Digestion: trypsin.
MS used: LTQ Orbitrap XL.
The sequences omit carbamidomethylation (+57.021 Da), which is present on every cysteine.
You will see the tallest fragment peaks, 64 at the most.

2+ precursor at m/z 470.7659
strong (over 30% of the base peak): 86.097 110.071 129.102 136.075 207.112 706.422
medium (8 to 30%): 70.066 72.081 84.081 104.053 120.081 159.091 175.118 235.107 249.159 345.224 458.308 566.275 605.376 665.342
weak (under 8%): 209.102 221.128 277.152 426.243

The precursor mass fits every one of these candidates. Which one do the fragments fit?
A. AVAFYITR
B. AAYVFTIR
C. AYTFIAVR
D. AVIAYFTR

AYTFIAVR, choice C. Matched b and y ion counts: 1 for A, 1 for B, 6 for C and 1 for D.

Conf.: very high, 99%
Peak identities: 72.08 V immonium, 86.10 L/I immonium, 120.08 F immonium, 136.08 Y immonium, 175.12 y1, 207.11 a2, 235.11 b2, 345.22 y3, 426.24 y7-H2O^2, 458.31 y4, 605.38 y5, 706.42 y6